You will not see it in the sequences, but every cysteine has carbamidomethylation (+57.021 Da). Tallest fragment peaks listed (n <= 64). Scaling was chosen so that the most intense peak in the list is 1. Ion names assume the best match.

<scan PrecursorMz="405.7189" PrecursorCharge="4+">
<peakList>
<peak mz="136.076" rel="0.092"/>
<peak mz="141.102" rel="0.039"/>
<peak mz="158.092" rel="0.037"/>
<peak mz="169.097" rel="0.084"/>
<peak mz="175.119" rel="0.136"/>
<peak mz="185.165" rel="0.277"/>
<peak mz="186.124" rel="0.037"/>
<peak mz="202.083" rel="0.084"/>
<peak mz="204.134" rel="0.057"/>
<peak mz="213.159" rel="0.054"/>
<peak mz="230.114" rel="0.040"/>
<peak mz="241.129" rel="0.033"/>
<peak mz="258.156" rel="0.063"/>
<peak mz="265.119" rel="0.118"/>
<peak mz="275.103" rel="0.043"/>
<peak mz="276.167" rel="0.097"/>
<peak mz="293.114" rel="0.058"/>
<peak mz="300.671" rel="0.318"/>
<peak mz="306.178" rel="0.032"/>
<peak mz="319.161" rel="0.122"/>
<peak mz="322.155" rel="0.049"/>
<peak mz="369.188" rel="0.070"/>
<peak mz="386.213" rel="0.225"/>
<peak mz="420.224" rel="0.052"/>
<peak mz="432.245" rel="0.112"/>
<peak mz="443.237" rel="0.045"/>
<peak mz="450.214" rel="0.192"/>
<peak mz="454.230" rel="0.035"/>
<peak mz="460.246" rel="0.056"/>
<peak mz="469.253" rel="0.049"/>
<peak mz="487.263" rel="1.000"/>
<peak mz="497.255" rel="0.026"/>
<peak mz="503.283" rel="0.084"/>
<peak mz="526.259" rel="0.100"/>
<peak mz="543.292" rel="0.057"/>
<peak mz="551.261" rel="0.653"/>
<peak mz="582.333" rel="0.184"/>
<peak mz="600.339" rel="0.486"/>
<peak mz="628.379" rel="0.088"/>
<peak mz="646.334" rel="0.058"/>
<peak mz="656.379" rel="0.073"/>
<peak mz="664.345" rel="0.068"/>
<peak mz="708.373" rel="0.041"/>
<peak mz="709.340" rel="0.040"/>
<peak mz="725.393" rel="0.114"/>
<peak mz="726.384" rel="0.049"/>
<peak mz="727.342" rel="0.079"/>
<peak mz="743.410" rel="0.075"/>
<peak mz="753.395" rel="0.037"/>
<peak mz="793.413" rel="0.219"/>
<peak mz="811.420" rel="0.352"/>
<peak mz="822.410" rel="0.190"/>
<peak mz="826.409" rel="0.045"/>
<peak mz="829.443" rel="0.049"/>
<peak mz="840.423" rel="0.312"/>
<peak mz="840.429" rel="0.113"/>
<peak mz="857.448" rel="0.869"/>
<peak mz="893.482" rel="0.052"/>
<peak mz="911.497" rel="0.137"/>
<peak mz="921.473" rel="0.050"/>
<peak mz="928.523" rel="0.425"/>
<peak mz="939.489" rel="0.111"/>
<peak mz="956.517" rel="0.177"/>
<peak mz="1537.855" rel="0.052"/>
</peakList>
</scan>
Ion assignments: 175.119 [y1+ +R], 322.155 [y2+ +M[Oxidation]], 450.214 [y3+ +Q], 551.261 [y4+ +T], 664.345 [y5+ +L], 543.292 [b4+], 656.379 [b5+ +L], 743.410 [b6+ +S], 857.448 [b7+ +N], 956.517 [b8+ +V], 158.092 [y1-NH3+], 258.156 [y2-CH4SO+], 386.213 [y3-CH4SO+], 487.263 [y4-CH4SO+], 646.334 [y5-H2O+], 526.259 [b4-NH3+], 725.393 [b6-H2O+], 726.384 [b6-NH3+], 840.423 [b7-NH3+], 420.224 [b7-H2O++], 939.489 [b8-NH3+], 628.379 [a5+], 928.523 [a8+]
Sequence: KREELSNVLTQM[Oxidation]R
Posterior probability: 0.99
Chemical formula: C66H118N22O23S
Monoisotopic mass: 1618.8461 Da
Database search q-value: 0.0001

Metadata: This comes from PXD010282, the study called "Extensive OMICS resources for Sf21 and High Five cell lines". The study's record names Spodoptera frugiperda and Trichoplusia ni. Conditions of this sample: strain: High Five; material: cells; extract: tryptic peptides, high pH reversed-phase prefractionated; method: MaxQuant Andromeda peak list, HCD FTMS. The protein sample was treated with trypsin for digestion. Charge deconvolution was applied to those fragments whose charge was readable.